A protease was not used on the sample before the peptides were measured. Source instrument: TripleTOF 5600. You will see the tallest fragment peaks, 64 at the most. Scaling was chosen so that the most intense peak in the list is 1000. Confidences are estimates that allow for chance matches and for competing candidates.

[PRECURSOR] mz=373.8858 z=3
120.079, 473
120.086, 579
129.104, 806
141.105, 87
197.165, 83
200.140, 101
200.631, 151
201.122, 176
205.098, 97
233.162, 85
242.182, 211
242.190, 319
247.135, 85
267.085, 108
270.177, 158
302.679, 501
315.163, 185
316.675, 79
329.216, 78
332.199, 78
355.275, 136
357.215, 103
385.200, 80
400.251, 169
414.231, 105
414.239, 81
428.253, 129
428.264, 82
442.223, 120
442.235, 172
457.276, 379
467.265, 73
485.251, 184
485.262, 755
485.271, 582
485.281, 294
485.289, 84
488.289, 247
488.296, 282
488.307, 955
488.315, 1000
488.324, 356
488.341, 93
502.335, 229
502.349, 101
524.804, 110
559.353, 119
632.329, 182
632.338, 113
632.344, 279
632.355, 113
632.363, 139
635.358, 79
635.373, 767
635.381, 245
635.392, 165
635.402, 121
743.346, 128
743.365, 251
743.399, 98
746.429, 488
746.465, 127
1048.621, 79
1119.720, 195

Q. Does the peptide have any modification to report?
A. The answer is no.

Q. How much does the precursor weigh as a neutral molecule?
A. M = (m/z − 1.00728) × 3 = 1118.636 Da.

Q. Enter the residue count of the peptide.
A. Number of residues: 10.

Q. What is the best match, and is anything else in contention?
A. AKDIGFIKLD [almost certain, 99%]

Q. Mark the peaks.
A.
- y4, 488.307
- y5 +F, 635.373
- y9, 1048.621
- y9++, 524.804
- b2 +AK, 200.140
- b3 +D, 315.163
- b4 +I, 428.253
- b5 +G, 485.271
- b6 +F, 632.338
- b6++, 316.675
- y3-H2O, 357.215
- b5-H2O, 467.265
- b9-NH3++, 485.289
- a5, 457.276
- internal-KDIG, 414.231
- internal-FIKL, 502.335
- imm F, 120.079